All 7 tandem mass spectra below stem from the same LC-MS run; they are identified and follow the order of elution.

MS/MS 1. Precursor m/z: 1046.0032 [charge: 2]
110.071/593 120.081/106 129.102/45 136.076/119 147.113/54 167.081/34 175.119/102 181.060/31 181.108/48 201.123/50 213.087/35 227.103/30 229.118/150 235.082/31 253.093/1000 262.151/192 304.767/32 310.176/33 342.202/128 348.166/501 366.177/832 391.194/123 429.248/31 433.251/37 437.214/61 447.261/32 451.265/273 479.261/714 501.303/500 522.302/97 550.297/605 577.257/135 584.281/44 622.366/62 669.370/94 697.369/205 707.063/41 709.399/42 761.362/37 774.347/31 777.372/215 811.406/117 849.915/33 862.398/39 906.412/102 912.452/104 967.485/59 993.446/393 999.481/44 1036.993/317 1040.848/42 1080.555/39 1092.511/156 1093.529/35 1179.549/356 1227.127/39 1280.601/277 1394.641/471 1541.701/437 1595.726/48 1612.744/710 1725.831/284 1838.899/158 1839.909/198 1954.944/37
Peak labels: y1 = 175.119 | y2 = 262.151 | y3 = 391.194 | y5 = 577.257 | y7 = 777.372 | y8 = 906.412 | y9 = 993.446 | y10 = 1092.511 | y11 = 1179.549 | y12 = 1280.601 | y13 = 1394.641 | y14 = 1541.701 | y15 = 1612.744 | y16 = 1725.831 | y17 = 1838.899 | b2 = 253.093 | b3 = 366.177 | b4 = 479.261 | b5 = 550.297 | b6 = 697.369 | b7 = 811.406 | b8 = 912.452 | b9 = 999.481 | y15-NH3 = 1595.726 | b2-H2O = 235.082 | b3-H2O = 348.166 | b10-H2O = 1080.555 | a4 = 451.265 | a5 = 522.302 | a6 = 669.370 | prec-H2O²⁺ = 1036.993 | SL internal = 201.123 | DL internal = 229.118 | DLI internal = 342.202 | imm H = 110.071 | imm F = 120.081 | y17 iso1 = 1839.909
Candidate sequences:
- HDLIAFNTSVSESLGEESR, probability 0.99
Modified residues: none | Intensity explained: 86% | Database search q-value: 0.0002 | Precursor neutral mass: 2089.992 Da | Order not fixed by the main ion series: H1-D2, S13-L14, G15-E16

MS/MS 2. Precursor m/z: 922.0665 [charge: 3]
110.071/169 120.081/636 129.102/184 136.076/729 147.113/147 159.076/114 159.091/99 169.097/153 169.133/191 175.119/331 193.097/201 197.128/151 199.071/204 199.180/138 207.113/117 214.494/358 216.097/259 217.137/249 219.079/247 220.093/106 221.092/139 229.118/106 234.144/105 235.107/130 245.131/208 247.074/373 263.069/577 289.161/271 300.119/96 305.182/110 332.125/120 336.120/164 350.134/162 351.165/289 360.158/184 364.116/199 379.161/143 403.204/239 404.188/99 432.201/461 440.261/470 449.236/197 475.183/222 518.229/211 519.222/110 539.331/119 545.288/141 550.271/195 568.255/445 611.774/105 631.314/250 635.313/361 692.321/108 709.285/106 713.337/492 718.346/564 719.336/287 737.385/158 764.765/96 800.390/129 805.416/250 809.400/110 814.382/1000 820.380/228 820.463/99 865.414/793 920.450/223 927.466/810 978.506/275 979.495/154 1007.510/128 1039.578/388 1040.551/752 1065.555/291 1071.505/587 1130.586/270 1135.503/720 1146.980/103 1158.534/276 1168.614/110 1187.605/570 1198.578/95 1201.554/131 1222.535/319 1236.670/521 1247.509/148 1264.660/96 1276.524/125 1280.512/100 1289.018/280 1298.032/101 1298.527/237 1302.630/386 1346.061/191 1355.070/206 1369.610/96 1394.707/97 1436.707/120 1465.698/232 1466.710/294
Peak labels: y1 = 175.119 | y4 = 550.271 | y5 = 713.337 | y6 = 814.382 | y7 = 927.466 | y8 = 1040.551 | y10 = 1236.670 | y12 = 1466.710 | b2 = 263.069 | b3 = 364.116 | b13²⁺ = 764.765 | b2-CH4SO = 199.071 | b3-CH4SO = 300.119 | a3 = 336.120 | TYN internal = 379.161 | imm H = 110.071 | imm F = 120.081 | imm Y = 136.076
Candidate sequences:
- M(+15.99)DTSTEGFM(+15.99)HEDDPVLLTYNNFR, probability 0.90
Modified residues: oxidation on M1 and oxidation on M9 | Intensity explained: 29% | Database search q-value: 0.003 | Precursor neutral mass: 2763.178 Da | Order not fixed by the main ion series: M1-D2, S4-E11, P14-V15, N20-F22

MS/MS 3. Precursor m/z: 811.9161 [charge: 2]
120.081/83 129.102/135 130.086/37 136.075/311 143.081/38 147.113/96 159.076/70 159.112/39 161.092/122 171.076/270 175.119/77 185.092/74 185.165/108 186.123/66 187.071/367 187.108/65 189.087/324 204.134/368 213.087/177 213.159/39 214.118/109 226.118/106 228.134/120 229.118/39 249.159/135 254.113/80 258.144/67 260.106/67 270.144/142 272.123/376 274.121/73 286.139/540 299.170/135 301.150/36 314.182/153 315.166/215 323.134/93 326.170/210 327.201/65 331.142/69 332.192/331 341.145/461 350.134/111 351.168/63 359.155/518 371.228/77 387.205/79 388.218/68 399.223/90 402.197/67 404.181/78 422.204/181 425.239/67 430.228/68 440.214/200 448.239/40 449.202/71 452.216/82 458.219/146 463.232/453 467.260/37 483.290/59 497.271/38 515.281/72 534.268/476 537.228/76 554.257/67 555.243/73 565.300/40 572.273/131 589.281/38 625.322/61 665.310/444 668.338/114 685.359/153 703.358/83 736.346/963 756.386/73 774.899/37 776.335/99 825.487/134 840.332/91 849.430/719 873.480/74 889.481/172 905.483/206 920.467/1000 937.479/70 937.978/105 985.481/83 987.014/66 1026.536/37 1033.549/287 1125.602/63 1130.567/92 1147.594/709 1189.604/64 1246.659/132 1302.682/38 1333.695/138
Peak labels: y1 = 147.113 | y2 = 204.134 | y3 = 332.192 | y4 = 463.232 | y5 = 534.268 | y6 = 665.310 | y7 = 736.346 | y8 = 849.430 | y9 = 920.467 | y10 = 1033.549 | y11 = 1147.594 | y12 = 1246.659 | y13 = 1333.695 | b2 = 189.087 | b7 = 703.358 | y1-H2O = 129.102 | y1-NH3 = 130.086 | y2-H2O = 186.123 | y2-NH3 = 187.108 | y3-H2O = 314.182 | y3-NH3 = 315.166 | y11-NH3 = 1130.567 | b2-H2O = 171.076 | b3-H2O = 272.123 | b4-H2O = 359.155 | b5-H2O = 458.219 | b8-H2O = 756.386 | a2 = 161.092 | VN internal = 214.118 | NL internal = 228.134 | MQ internal = 260.106 | AMA internal = 274.121 | NLA internal = 299.170 | SVN internal = 301.150 | VNL internal = 327.201 | AMQ internal = 331.142 | AIAM internal = 387.205 | TSVN internal = 402.197
Candidate sequences:
- STTSVNLAIAMAMQGK, probability 0.99
Modified residues: none | Intensity explained: 59% | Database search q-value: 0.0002 | Precursor neutral mass: 1621.818 Da | Order not fixed by the main ion series: S1-T2

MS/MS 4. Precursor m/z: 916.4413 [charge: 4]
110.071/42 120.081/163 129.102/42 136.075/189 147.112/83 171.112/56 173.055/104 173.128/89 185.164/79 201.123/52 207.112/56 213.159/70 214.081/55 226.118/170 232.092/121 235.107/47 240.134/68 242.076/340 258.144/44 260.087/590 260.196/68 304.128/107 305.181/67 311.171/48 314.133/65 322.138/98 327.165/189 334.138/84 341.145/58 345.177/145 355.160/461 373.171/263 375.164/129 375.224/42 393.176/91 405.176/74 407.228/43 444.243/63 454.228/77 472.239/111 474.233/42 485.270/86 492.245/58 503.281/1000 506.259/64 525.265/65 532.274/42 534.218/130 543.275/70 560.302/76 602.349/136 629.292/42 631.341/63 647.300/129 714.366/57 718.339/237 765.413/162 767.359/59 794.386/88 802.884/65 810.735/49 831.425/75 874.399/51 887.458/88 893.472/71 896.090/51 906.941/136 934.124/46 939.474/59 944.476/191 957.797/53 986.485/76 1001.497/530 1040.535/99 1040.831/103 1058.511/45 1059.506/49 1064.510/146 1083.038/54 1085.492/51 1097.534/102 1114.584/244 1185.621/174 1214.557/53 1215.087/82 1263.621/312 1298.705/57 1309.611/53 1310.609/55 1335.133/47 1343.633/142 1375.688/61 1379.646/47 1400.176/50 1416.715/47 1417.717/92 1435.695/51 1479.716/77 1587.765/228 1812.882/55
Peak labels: y1 = 147.112 | y3 = 305.181 | y5 = 503.281 | y6 = 602.349 | y7 = 765.413 | y8 = 893.472 | y9 = 1040.535 | y12 = 1375.688 | y14 = 1587.765 | y14²⁺ = 794.386 | y16 = 1812.882 | y16²⁺ = 906.941 | y21²⁺ = 1215.087 | y22²⁺ = 1263.621 | y23²⁺ = 1343.633 | y23³⁺ = 896.090 | y24²⁺ = 1400.176 | y25²⁺ = 1435.695 | y26³⁺ = 986.485 | y27³⁺ = 1040.831 | y28³⁺ = 1064.510 | y29³⁺ = 1097.534 | b2 = 173.055 | b3 = 260.087 | b4 = 373.171 | b5 = 472.239 | b6 = 543.275 | y1-H2O = 129.102 | y5-H2O = 485.270 | y23-NH3²⁺ = 1335.133 | b3-H2O = 242.076 | b4-H2O = 355.160 | b5-H2O = 454.228 | b6-H2O = 525.265 | a3 = 232.092 | a4 = 345.177 | a5 = 444.243 | VA internal = 171.112 | SI-CO internal = 173.128 | IV-CO internal = 185.164 | SI internal = 201.123 | AY-CO internal = 207.112 | IV internal = 213.159 | PQ internal = 226.118 | AY internal = 235.107 | GSI-H2O internal = 240.134 | GSI internal = 258.144 | AYS-H2O internal = 304.128 | PDT internal = 314.133 | AYS internal = 322.138 | QPD internal = 341.145 | AYSA internal = 393.176 | PHQLTH internal = 714.366 | imm H = 110.071 | imm F = 120.081 | imm Y = 136.075
Candidate sequences:
- DGSIVAYSAIC(+57.02)PHQLTHPQPDTSFFQYVPTGTK, probability 0.99
Modified residues: carbamidomethylation on C11 | Intensity explained: 65% | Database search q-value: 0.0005 | Precursor neutral mass: 3661.736 Da | Order not fixed by the main ion series: D1-G2, H13-H17, P18-Q19, P20-D21, T22-F24, P29-T30, G31-T32

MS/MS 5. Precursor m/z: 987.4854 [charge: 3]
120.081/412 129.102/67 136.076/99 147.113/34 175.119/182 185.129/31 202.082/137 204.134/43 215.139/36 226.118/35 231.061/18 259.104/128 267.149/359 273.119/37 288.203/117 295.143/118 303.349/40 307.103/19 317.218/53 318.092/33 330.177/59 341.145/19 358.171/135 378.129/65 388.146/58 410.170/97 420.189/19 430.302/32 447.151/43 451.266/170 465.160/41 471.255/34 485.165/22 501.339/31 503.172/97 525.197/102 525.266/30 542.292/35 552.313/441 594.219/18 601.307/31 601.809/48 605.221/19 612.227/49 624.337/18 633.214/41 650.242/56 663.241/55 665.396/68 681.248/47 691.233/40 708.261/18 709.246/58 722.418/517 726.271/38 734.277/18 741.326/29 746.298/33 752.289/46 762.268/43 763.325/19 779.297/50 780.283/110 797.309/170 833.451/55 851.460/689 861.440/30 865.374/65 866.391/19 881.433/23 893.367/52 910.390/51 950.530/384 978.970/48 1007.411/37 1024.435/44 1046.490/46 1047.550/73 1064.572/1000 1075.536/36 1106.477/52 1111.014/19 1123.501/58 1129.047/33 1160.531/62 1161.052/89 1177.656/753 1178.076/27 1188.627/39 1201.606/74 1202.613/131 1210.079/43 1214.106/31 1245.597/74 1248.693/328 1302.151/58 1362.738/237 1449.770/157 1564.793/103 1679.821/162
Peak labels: y1 = 147.113 | y2 = 204.134 | y3 = 317.218 | y4 = 430.302 | y5 = 501.339 | y16²⁺ = 881.433 | y20²⁺ = 1046.490 | y21²⁺ = 1111.014 | y23²⁺ = 1210.079 | y24²⁺ = 1245.597 | y25²⁺ = 1302.151 | b2 = 202.082 | b3 = 259.104 | b4 = 358.171 | b5 = 471.255 | b6 = 542.292 | y1-H2O = 129.102 | y23-CH4SO²⁺ = 1178.076 | b4-NH3 = 341.145 | b6-NH3 = 525.266 | b7-NH3 = 624.337 | b8-H2O = 722.418 | b9-H2O = 851.460 | a4 = 330.177 | imm Y = 136.076
Candidate sequences:
- NSGVIAVVEGTGDHPC(+57.02)EYM(+15.99)TGGIVAILGK, probability 0.99
Modified residues: carbamidomethylation on C16 and oxidation on M19 | Intensity explained: 24% | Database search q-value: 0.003 | Precursor neutral mass: 2959.434 Da | Order not fixed by the main ion series: N1-S2, G10-D13, H14-V24

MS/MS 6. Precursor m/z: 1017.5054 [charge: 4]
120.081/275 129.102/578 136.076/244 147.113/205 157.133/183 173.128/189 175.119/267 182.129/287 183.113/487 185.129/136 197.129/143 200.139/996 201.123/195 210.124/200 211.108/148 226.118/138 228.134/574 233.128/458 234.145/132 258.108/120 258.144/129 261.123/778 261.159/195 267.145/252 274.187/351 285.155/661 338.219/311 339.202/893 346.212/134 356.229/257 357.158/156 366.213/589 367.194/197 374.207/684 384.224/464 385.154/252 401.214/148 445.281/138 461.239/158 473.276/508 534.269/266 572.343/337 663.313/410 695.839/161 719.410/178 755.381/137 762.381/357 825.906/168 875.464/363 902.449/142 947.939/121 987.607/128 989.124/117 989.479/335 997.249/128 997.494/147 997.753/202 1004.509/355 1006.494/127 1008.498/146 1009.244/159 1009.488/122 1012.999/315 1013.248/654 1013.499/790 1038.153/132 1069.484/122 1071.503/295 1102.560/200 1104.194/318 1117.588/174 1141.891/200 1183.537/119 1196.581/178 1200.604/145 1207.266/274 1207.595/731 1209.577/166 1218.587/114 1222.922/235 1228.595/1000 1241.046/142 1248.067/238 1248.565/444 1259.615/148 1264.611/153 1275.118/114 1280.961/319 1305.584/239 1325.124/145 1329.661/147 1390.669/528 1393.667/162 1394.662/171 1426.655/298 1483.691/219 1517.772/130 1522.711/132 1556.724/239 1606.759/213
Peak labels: y1 = 175.119 | y2 = 274.187 | y4 = 534.269 | y5 = 663.313 | y6 = 762.381 | y7 = 875.464 | y8 = 1004.509 | y9 = 1117.588 | y11 = 1393.667 | y12 = 1522.711 | y13²⁺ = 825.906 | y15²⁺ = 947.939 | y19²⁺ = 1183.537 | y20²⁺ = 1241.046 | y21²⁺ = 1305.584 | y23²⁺ = 1426.655 | y24³⁺ = 989.124 | y25²⁺ = 1556.724 | y25³⁺ = 1038.153 | y27³⁺ = 1104.194 | y28³⁺ = 1141.891 | y30³⁺ = 1228.595 | b2 = 228.134 | b3 = 285.155 | b4 = 384.224 | b2-H2O = 210.124 | b2-NH3 = 211.108 | b3-H2O = 267.145 | b4-H2O = 366.213 | b4-NH3 = 367.194 | a2 = 200.139 | a4 = 356.229 | prec-H2O⁴⁺ = 1012.999 | prec-NH3⁴⁺ = 1013.248 | VP internal = 197.129 | PY-CO internal = 233.128 | KE internal = 258.144 | PY internal = 261.123 | FL internal = 261.159 | VVF internal = 346.212 | PYI internal = 374.207 | VPYI internal = 473.276 | PYIVV internal = 572.343 | PYIVVF internal = 719.410 | imm F = 120.081 | imm Y = 136.076 | prec-NH3⁴⁺ iso1 = 1013.499 | y11 iso1 = 1394.662
Candidate sequences:
- QVGVPYIVVFLNKEDQLDDEDKEEM(+15.99)LELVEMEVR, probability 0.99
Modified residues: oxidation on M25 | Intensity explained: 58% | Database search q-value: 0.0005 | Precursor neutral mass: 4065.992 Da | Order not fixed by the main ion series: Q1-V2, P5-Y6, N12-K13, Q16-D19, E20-D21, E24-M25, M31-E32

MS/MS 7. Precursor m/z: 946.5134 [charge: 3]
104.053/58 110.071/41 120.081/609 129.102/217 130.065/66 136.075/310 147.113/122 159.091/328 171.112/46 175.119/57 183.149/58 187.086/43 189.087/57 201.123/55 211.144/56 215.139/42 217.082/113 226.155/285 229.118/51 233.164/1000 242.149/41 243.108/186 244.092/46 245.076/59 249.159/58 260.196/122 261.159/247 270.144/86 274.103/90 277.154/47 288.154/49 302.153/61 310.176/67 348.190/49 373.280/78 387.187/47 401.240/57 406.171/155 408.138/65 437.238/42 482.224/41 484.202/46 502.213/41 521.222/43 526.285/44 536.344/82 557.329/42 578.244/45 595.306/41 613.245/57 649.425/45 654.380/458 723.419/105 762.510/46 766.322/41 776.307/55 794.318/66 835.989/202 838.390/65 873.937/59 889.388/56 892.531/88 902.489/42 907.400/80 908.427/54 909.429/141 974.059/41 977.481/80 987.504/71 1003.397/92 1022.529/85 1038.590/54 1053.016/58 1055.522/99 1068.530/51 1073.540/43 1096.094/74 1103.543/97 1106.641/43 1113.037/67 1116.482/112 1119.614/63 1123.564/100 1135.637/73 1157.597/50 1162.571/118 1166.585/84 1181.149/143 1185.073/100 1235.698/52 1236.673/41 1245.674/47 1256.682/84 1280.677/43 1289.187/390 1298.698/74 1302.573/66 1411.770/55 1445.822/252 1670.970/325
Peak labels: y1 = 147.113 | y2 = 260.196 | y3 = 373.280 | y4 = 536.344 | y5 = 649.425 | y6 = 762.510 | y9 = 1106.641 | y12 = 1445.822 | y12²⁺ = 723.419 | y14 = 1670.970 | y14²⁺ = 835.989 | y15²⁺ = 892.531 | y16²⁺ = 974.059 | y17²⁺ = 1038.590 | y18²⁺ = 1096.094 | y20²⁺ = 1181.149 | y21²⁺ = 1245.674 | y22²⁺ = 1289.187 | b2 = 261.159 | b3 = 348.190 | y1-H2O = 129.102 | y21-H2O²⁺ = 1236.673 | a2 = 233.164 | GL internal = 171.112 | IP-CO internal = 183.149 | SE-CO internal = 189.087 | IS internal = 201.123 | IP internal = 211.144 | SE internal = 217.082 | PK internal = 226.155 | LD internal = 229.118 | NE internal = 244.092 | DE internal = 245.076 | YI-CO internal = 249.159 | SEG internal = 274.103 | YI internal = 277.154 | ISEG internal = 387.187 | DEY internal = 408.138 | LDEY internal = 521.222 | imm F = 120.081 | imm Y = 136.075
Candidate sequences:
- FISEGLDEYIPKPIETNELLYILK, probability 0.99
Modified residues: none | Intensity explained: 56% | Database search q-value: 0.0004 | Precursor neutral mass: 2836.518 Da | Order not fixed by the main ion series: F1-I2, G5-L6, P11-K12, P13-E15, T16-E18

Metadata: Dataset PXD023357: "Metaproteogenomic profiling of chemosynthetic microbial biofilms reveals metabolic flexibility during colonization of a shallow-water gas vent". Digestion was done with trypsin.